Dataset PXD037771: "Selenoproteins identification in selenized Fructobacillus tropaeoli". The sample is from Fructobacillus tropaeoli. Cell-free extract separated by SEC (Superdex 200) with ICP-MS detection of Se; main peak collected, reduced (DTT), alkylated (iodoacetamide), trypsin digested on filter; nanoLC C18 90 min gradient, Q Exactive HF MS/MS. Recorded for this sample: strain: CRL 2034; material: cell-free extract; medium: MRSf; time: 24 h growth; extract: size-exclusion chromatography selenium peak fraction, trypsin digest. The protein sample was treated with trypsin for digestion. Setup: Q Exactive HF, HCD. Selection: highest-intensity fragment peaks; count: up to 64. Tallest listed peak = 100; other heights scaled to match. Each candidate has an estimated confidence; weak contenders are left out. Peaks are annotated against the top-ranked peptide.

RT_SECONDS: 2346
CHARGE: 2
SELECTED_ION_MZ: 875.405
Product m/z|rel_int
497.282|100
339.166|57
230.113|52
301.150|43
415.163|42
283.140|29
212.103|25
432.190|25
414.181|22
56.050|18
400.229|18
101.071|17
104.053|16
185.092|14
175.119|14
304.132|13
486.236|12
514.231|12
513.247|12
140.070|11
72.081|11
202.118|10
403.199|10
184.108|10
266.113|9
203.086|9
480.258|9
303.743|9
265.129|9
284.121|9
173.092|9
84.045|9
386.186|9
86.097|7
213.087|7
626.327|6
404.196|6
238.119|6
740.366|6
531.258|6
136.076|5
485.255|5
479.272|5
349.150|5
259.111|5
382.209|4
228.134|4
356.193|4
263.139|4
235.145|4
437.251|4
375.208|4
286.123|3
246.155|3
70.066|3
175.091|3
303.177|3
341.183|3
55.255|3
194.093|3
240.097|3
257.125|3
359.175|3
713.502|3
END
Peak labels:
ion	m/z
y1 +R	175.119
y2 +A	246.155
y3 +G	303.177
y4 +P	400.229
y5 +P	497.282
y6 +E	626.327
y7 +N	740.366
b2 +QT	230.113
b3 +A	301.150
b4 +M	432.190
b5 +V	531.258
y5-17	480.258
b2-18	212.103
b2-17	213.087
b3-18	283.140
b3-17	284.121
b4-18	414.181
b4-17	415.163
b5-18	513.247
b5-17	514.231
a1	101.071
a2	202.118
a4	404.196
int TA	173.092
int AM-28	175.091
int AM	203.086
int VY-28	235.145
int VY	263.139
int TAM-18	286.123
int TAM	304.132
int YGQ	349.150
int TAMV	403.199
immonium P	70.066
immonium V	72.081
immonium E-18	84.045
immonium M	104.053
immonium Y	136.076
What it could be:
1) QTAMVYGQMNEPPGAR (confidence 99%)
Formula: C73H116N22O24S2
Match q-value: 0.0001
Source protein: ATP synthase subunit beta (atpD, A0A3F3H0Q5)
Protein positions: 205-220
Order taken from the database: Q1-T2, Y6-M9